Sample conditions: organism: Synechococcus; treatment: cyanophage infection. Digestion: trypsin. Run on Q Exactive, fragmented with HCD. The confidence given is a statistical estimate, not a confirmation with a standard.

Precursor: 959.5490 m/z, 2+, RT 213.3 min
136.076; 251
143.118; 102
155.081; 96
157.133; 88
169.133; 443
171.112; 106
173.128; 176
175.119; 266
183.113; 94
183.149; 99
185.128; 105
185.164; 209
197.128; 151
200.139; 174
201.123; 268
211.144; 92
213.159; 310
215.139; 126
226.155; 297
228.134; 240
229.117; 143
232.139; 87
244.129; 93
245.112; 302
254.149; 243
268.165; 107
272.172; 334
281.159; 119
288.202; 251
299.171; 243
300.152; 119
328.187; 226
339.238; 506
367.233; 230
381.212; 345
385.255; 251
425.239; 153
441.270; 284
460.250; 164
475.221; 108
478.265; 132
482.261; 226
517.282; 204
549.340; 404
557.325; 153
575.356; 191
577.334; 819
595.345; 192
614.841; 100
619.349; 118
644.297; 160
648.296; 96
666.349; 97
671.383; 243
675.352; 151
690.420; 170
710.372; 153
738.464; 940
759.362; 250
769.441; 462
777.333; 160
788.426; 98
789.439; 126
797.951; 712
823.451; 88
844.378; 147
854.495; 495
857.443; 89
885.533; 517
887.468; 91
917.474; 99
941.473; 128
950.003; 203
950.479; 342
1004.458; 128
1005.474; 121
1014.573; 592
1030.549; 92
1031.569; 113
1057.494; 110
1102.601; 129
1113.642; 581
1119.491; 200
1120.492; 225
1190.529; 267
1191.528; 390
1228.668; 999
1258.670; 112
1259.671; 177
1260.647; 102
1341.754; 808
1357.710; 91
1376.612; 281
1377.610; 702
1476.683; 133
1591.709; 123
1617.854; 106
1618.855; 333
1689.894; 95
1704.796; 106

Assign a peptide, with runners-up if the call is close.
{"[Gln->pyro-Glu]-QVIGPVLDVEFPAGKLPR": "90%"}

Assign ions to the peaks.
143.118 -> internal IG-CO, 155.081 -> internal GP, 169.133 -> internal PV-CO, 171.112 -> internal IG, 175.119 -> y1, 183.113 -> a2, 183.149 -> internal LP-CO, 185.164 -> internal VI-CO, 197.128 -> internal PV, 201.123 -> internal LD-CO, 211.144 -> internal LP, 213.159 -> internal VI, 229.117 -> internal LD, 254.149 -> internal GPV, 268.165 -> internal IGP, 272.172 -> y2, 328.187 -> internal VLD, 339.238 -> internal KLP, 367.233 -> internal VIGP, 381.212 -> b4, 385.255 -> y3, 425.239 -> internal PVLD, 460.250 -> b5-H2O, 478.265 -> b5, 549.340 -> a6, 557.325 -> y10(2+), 577.334 -> b6, 614.841 -> y11(2+), 671.383 -> y12(2+), 690.420 -> b7, 738.464 -> y7, 769.441 -> y14(2+), 788.426 -> b8-NH3, 789.439 -> y15-NH3(2+), 797.951 -> y15(2+), 854.495 -> y16(2+), 885.533 -> y8, 1014.573 -> y9, 1113.642 -> y10, 1228.668 -> y11, 1259.671 -> b12-H2O, 1260.647 -> b12-NH3, 1341.754 -> y12

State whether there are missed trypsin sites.
The missed-cleavage count is 1, with no cut after K15.